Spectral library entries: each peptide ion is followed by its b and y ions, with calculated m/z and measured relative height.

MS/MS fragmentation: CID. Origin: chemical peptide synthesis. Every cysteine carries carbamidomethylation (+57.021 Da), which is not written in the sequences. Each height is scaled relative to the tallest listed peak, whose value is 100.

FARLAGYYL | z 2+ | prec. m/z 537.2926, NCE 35
(219.113 2) (b2)
(295.165 45) (y2)
(375.214 5) (b3)
(390.214 5) (b7++)
(428.240 2) (y7++)
(458.229 100) (y3)
(463.758 6) (y8++)
(471.745 76) (b8++)
(488.298 6) (b4)
(515.250 12) (y4)
(559.335 18) (b5)
(586.287 3) (y5)
(616.357 8) (b6)
(699.371 4) (y6)
(779.420 85) (b7)
(855.472 5) (y7)
(942.483 40) (b8)

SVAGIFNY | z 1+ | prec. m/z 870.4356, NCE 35
(296.124 7) (y2)
(315.166 4) (b4)
(428.250 22) (b5)
(443.193 23) (y3)
(556.277 5) (y4)
(575.319 44) (b6)
(613.298 18) (y5)
(684.335 100) (y6)
(689.362 99) (b7)

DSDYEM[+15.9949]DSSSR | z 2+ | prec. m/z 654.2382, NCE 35
(203.066 7) (b2)
(262.151 13) (y2)
(276.125 4) (y5++)
(318.093 22) (b3)
(349.183 27) (y3)
(414.164 13) (y7++)
(436.215 30) (y4)
(481.157 17) (b4)
(495.695 28) (y8++)
(551.242 43) (y5)
(553.209 75) (y9++)
(596.725 21) (y10++)
(610.199 43) (b5)
(698.277 82) (y6)
(757.234 21) (b6)
(827.320 100) (y7)
(872.261 12) (b7)
(959.293 24) (b8)
(990.383 56) (y8)
(1046.326 18) (b9)
(1105.410 23) (y9)
(1133.358 11) (b10)

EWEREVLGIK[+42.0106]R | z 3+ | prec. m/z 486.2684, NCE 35
(175.119 2) (y1)
(229.658 4) (y3++)
(258.169 16) (y4++)
(301.140 2) (b4++)
(314.711 40) (y5++)
(316.129 2) (b2)
(345.224 18) (y2)
(364.245 1) (y6++)
(415.196 12) (b6++)
(445.172 1) (b3)
(458.309 39) (y3)
(471.738 22) (b7++)
(500.248 3) (b8++)
(506.817 3) (y8++)
(515.330 100) (y4)
(556.790 2) (b9++)
(571.338 4) (y9++)
(628.414 50) (y5)
(641.843 1) (b10++)
(664.378 2) (y10++)
(727.482 1) (y6)
(829.384 4) (b6)
(942.468 1) (b7)

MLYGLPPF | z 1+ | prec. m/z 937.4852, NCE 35
(263.139 2) (y2)
(360.192 100) (y3)
(473.276 2) (y4)
(578.301 5) (b5)
(675.353 8) (b6)
(693.361 5) (y6)

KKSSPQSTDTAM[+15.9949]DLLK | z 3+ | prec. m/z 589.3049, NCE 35
(260.197 7) (y2)
(318.175 5) (y5++)
(328.690 14) (b6++)
(353.694 5) (y6++)
(372.206 12) (b7++)
(373.281 14) (y3)
(404.218 23) (y7++)
(422.730 26) (b8++)
(431.261 7) (b4)
(461.731 2) (y8++)
(480.243 100) (b9++)
(488.308 9) (y4)
(512.255 23) (y9++)
(528.314 5) (b5)
(530.767 30) (b10++)
(555.771 7) (y10++)
(566.286 23) (b11++)
(635.343 30) (y5)
(639.803 9) (b12++)
(656.373 26) (b6)
(668.327 14) (y12++)
(697.317 21) (b13++)
(706.380 40) (y6)
(711.843 2) (y13++)
(743.405 14) (b7)
(753.859 21) (b14++)
(755.359 14) (y14++)
(807.428 58) (y7)
(810.401 58) (b15++)
(819.406 19) (y15++)
(844.452 7) (b8)
(922.455 49) (y8)
(959.479 7) (b9)
(1023.503 16) (y9)
(1110.535 14) (y10)

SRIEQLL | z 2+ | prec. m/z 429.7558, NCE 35
(132.102 16) (y1)
(243.637 4) (b4++)
(244.140 5) (b2)
(245.186 18) (y2)
(357.224 2) (b3)
(364.208 80) (b6++)
(373.245 7) (y3)
(386.240 1) (y6++)
(486.267 11) (b4)
(502.287 2) (y4)
(614.326 33) (b5)
(615.371 15) (y5)
(727.410 100) (b6)

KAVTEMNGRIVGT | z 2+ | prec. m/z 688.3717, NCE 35
(276.155 3) (y3)
(299.208 7) (b3)
(358.706 1) (y7++)
(387.694 1) (b7++)
(389.239 2) (y4)
(400.255 3) (b4)
(488.748 2) (y9++)
(494.256 17) (b9++)
(529.298 14) (b5)
(539.271 3) (y10++)
(545.341 6) (y5)
(550.798 41) (b10++)
(588.806 3) (y11++)
(600.332 100) (b11++)
(602.362 18) (y6)
(624.324 12) (y12++)
(628.843 93) (b12++)
(660.339 32) (b6)
(716.405 23) (y7)
(774.381 5) (b7)
(831.403 3) (b8)
(847.445 42) (y8)
(976.488 21) (y9)
(987.504 6) (b9)
(1077.536 42) (y10)
(1100.588 10) (b10)
(1176.604 23) (y11)
(1199.656 3) (b11)
(1247.641 36) (y12)

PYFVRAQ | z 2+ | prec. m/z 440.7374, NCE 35
(261.123 31) (b2)
(310.679 10) (y5++)
(367.703 1) (b6++)
(374.215 7) (y3)
(392.211 2) (y6++)
(408.192 12) (b3)
(473.283 18) (y4)
(507.260 2) (b4)
(620.352 100) (y5)
(663.361 2) (b5)
(734.398 3) (b6)
(783.415 14) (y6)